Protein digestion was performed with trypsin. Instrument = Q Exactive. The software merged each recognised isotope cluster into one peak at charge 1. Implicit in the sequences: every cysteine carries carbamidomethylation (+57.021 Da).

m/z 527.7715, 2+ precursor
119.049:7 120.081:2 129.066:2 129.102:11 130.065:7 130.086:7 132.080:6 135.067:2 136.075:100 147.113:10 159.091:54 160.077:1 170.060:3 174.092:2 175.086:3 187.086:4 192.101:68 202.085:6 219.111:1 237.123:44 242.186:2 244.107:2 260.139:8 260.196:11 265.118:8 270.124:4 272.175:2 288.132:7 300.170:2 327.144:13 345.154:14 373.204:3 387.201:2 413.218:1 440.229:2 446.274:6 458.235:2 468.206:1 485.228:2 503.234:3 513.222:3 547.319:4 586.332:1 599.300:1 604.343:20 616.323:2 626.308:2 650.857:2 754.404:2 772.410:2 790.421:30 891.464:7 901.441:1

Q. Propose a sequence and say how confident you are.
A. {"YTWGTWLK": "99%"}

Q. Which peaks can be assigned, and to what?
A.
147.113: y1
260.196: y2
446.274: y3
547.319: y4
604.343: y5
790.421: y6
891.464: y7
265.118: b2
129.102: y1-H2O
130.086: y1-NH3
242.186: y2-H2O
586.332: y5-H2O
772.410: y6-H2O
387.201: y6-NH3²⁺
237.123: a2
244.107: internal WG
260.139: internal TW-CO
270.124: internal TW-H2O
272.175: internal WL-CO
288.132: internal TW
300.170: internal WL
327.144: internal TWG-H2O
345.154: internal TWG
458.235: internal GTWL
136.075: imm. Y
159.091: imm. W